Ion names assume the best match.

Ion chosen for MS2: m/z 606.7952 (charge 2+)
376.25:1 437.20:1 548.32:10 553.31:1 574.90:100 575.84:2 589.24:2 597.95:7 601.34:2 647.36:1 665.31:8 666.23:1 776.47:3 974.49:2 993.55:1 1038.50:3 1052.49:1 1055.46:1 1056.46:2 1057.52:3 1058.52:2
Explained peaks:
y3 +M(ox)DR: 437.20
y5 +VE: 665.31
b1 +(tmtpro)-A: 376.25
b3 +GD: 548.32
b5 +VE: 776.47
b7 +M(ox)D: 1038.50
parent-H2O++: 597.95
y5 isotope: 666.23
First choice: (tmtpro)-AGDVEM(ox)DR 0.99
PTMs: a TMTpro tag on the N-terminus and oxidation on M6
Formula: C42[13C]7H82N12[15N]2O19S
Calculated monoisotopic mass: 1211.5777 Da
Precursor error: -1.5 ppm
Intensity explained: 23%
Cleavages seen: 4 of 7
From protein: Transcription regulator protein BACH2 (BACH2, Q9BYV9)
Species: Homo sapiens
Observed mass: 1211.576 Da
Order taken from the database: G2-D3, V4-E5, M6-D7

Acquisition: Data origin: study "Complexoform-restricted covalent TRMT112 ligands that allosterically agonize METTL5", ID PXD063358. Sample: Homo sapiens. Sample conditions: strain: Ramos; material: cells; extract: streptavidin enrichment of probe-labelled proteins (protein-directed ABPP); method: TMT multiplex, MS3, Orbitrap; multiplexed conditions: DMSO or competitors FWG-1A, FWG-1B, FWG-2A, FWG-2B (50 µM, 3 h) followed by alkyne probes FWG-3A, FWG-3B, FWG-4A, FWG-4B (10 µM, 1 h); fraction: 02. The sample was digested using trypsin. Which fragmentation method? CID. Fragment masses are of low resolution, good to about 0.5 m/z.